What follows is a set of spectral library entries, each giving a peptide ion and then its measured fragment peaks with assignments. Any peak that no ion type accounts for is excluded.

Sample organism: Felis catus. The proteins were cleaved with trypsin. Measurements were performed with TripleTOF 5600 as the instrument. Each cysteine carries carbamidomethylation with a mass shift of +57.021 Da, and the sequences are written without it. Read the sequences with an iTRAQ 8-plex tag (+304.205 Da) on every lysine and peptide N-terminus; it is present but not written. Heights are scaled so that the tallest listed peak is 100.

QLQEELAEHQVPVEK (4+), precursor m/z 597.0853
110.071 61 imm. H
305.209 21 tag ion
405.274 16 a1
433.270 100 b1
451.313 59 y1
546.350 34 b2
580.357 15 y2
674.413 23 b3
679.418 16 y3
776.489 23 y4
932.490 27 b5
1245.677 20 b8
Conf.: high